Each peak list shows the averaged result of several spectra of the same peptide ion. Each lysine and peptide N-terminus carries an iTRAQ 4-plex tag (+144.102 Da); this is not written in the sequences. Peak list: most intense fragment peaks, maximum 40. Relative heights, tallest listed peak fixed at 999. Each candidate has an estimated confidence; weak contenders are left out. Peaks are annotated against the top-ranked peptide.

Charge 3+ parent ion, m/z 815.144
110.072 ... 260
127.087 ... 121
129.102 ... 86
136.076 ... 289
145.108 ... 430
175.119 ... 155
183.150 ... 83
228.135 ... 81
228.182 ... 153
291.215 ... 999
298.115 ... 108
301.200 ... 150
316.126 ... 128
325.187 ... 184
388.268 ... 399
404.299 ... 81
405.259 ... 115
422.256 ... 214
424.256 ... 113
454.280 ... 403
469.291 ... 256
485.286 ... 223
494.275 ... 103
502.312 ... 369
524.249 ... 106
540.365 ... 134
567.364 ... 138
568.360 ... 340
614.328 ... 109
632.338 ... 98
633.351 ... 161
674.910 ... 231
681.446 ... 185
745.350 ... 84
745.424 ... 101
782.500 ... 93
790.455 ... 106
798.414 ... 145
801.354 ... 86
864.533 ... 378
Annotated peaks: 136.076 = Y immonium | 145.108 = intact tag | 228.135 = internal-LN | 291.215 = y1+ | 424.256 = y6-NH3++ | 454.280 = y2+ | 469.291 = b3+ | 485.286 = internal-PKD | 540.365 = a4+ | 567.364 = y3+ | 568.360 = b4+ | 614.328 = internal-EPKD | 674.910 = y9++ | 681.446 = b5+ | 790.455 = b12++ | 798.414 = internal-PSEPKD | 864.533 = y6+
Match: PLNVITPSEPKDPSLIYK (99%)
Modifications: only the fixed ones | Calculated mass: 2442.4099 Da | Intensity explained: 57% | Bond coverage: 8 of 17 | Stretches of unproven order: P1-N3, T6-E9, P10-D12, P13-L15

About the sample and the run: Taxonomy: Plasmodium falciparum. The technique used to fragment the peptides was HCD.